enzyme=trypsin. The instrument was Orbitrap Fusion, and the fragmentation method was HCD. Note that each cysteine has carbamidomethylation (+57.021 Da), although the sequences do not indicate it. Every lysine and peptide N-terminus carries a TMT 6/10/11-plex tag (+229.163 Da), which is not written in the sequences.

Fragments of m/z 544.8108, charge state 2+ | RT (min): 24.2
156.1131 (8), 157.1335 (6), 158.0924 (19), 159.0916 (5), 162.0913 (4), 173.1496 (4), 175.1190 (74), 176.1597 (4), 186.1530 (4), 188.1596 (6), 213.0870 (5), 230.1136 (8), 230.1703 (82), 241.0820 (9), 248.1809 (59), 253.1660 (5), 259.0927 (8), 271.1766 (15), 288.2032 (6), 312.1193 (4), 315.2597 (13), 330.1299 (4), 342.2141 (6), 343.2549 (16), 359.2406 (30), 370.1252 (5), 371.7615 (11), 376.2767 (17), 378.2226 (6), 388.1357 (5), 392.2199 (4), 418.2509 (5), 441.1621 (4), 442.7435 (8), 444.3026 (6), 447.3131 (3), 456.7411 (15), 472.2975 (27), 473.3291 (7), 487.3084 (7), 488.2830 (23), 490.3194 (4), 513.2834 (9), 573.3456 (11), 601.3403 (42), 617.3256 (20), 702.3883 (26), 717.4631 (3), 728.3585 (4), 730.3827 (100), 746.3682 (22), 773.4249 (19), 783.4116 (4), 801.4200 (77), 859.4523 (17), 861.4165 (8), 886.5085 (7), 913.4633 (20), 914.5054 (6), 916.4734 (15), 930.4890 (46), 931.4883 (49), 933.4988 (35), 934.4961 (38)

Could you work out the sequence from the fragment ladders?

The precursor sits at m/z 544.8108 with charge 2+, so the neutral mass is 1087.607 Da.

The y ladder begins at 19.018 (water plus a proton) and is read from the C-terminus:
y1 175.1190: +156.1012 = R
y2 288.2032: +113.0842 = L/I
y3 359.2406: +71.0374 = A
y4 488.2830: +129.0424 = E
y5 617.3256: +129.0426 = E
y6 746.3682: +129.0426 = E
End of the y ladder to MH+: 342.25 = L/I with the terminal +229.16

b-ion series, N-terminus onward, starting at 1.007 (a proton):
b1 343.2549: +342.2476 = L/I with the terminal +229.16
b2 472.2975: +129.0426 = E
b3 601.3403: +129.0428 = E
b4 730.3827: +129.0424 = E
b5 801.4200: +71.0373 = A
b6 914.5054: +113.0854 = L/I
From the last b ion up to MH+ less water: 156.10 = R

Match = LEEEALR, mass (calc.) = 1087.608 Da. The masses do not tell L from I, so that choice is not read from the ladders.

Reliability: near certain, 99%
Assignments: {"y1-NH3": 158.0924, "y1": 175.1190, "intact tag": 230.1703, "int. EE-H2O": 241.0820, "int. EE": 259.0927, "y2-NH3": 271.1766, "y2": 288.2032, "int. EEA-H2O": 312.1193, "a1": 315.2597, "int. EEA": 330.1299, "y3-NH3": 342.2141, "b1": 343.2549, "y3": 359.2406, "int. EEE-H2O": 370.1252, "int. EEE": 388.1357, "a2": 444.3026, "b2": 472.2975, "y4": 488.2830, "a3": 573.3456, "b3": 601.3403, "y5": 617.3256, "a4": 702.3883, "y6-H2O": 728.3585, "b4": 730.3827, "y6": 746.3682, "a5": 773.4249, "b5-H2O": 783.4116, "b5": 801.4200, "a6": 886.5085, "b6": 914.5054}